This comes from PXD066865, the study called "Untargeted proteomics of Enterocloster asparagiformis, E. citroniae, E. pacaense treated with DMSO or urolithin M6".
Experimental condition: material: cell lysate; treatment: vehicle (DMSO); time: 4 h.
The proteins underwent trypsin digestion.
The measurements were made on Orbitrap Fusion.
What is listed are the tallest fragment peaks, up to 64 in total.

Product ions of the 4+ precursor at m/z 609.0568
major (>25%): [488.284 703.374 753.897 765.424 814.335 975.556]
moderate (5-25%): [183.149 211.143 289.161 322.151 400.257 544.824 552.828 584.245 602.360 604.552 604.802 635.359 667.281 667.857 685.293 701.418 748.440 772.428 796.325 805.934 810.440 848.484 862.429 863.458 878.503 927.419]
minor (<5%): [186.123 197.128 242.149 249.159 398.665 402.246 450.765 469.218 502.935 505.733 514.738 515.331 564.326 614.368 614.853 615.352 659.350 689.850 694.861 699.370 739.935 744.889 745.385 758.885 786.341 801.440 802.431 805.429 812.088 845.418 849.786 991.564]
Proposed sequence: (fo)-GVHFDTELTADDLKDLANRFK
Confidence in the match: 80%
Next best: something else (20%)
Neutral mass: 2432.198 Da
Assignments:
ion	m/z
y13²⁺	753.897
b7	814.335
y12²⁺	703.374
y11²⁺	667.857
y14²⁺	810.440
b7-H2O	796.325
b6-H2O	667.281
b6	685.293
b5	584.245
prec-H2O⁴⁺	604.552
b8	927.419
y9²⁺	552.828
b3	322.151
y6	748.440
y5	635.359
prec-NH3⁴⁺	604.802
b9²⁺	514.738
y13-NH3²⁺	745.385
y13-H2O²⁺	744.889
y8	991.564
y13³⁺	502.935
y14-H2O²⁺	801.440
y4	564.326
a7	786.341
b9-H2O²⁺	505.733
b7-H2O²⁺	398.665
b4	469.218
y12-NH3²⁺	694.861